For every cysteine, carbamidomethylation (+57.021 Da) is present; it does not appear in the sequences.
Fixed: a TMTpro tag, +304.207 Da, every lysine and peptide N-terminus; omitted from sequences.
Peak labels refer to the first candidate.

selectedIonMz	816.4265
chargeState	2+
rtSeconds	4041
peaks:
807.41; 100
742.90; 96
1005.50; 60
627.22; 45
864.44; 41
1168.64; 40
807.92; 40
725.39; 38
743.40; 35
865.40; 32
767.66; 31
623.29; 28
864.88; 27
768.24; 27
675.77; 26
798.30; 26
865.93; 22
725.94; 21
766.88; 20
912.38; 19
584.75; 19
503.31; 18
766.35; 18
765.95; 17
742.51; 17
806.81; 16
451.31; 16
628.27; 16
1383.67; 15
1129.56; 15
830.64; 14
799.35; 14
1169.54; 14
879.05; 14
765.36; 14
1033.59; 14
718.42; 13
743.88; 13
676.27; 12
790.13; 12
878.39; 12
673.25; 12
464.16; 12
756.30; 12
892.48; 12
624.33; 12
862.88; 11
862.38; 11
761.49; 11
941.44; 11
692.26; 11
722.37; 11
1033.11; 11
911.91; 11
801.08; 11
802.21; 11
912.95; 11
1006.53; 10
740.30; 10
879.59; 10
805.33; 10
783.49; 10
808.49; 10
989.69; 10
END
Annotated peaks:
807.41: p-H2O^2
1005.50: b7
627.22: y5
1168.64: b8
503.31: b2
628.27: y5 isotope
1383.67: b10
1129.56: y10
1169.54: b8 isotope
718.42: b4
464.16: y4
892.48: b6
1006.53: b7 isotope
740.30: y6
805.33: b5
ID: VVSQSSIYSQTE
Est. probability: 0.99
Calculated mass: 1630.8375 Da; Precursor error: +0.6 ppm; Intensity explained: 29%; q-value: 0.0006; Observed mass: 1630.838 Da; Residues the ladder does not order: V1-V2, S3-Q4, S9-Q10, T11-E12

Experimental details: Sample from Macaca mulatta. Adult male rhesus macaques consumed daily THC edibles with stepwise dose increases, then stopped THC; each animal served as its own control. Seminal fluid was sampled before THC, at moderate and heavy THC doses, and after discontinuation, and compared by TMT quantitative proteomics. Conditions of this sample: run type: fraction series; material: seminal fluid; mixed conditions: pre-THC, moderate THC, heavy THC and post-discontinuation samples plus pooled reference. Digestion of the proteins employed trypsin. Which instrument? Orbitrap Fusion. Fragment m/z values are accurate only to about 0.5.